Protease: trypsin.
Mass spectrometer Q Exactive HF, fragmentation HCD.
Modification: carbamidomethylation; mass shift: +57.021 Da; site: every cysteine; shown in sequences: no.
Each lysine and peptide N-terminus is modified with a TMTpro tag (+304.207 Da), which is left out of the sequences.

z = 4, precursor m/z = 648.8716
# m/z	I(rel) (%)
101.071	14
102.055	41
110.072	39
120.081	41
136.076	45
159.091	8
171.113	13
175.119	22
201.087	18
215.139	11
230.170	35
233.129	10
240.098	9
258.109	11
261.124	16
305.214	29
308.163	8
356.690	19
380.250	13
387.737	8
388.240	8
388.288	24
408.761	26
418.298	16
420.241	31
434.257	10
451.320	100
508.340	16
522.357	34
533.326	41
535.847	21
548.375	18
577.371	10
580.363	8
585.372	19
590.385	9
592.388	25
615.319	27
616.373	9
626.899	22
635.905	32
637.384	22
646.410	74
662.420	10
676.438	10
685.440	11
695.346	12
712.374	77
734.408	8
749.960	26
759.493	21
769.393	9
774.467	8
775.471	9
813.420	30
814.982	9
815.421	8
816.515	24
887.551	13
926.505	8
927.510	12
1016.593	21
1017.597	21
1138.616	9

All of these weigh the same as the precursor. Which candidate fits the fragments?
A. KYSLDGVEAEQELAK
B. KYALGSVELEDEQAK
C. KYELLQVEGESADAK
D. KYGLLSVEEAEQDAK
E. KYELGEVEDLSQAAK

Answer D: KYGLLSVEEAEQDAK.

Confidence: almost certain, 99%
Peak annotations:
- y1+, 451.320
- imm. Y, 136.076
- imm. E, 102.055
- y2+, 522.357
- b6++, 635.905
- tag ion, 305.214
- b8++, 749.960
- b5++, 592.388
- b6-H2O++, 626.899
- y3+, 637.384
- b4++, 535.847
- imm. Q, 101.071
- b7++, 685.440
- b7-H2O++, 676.438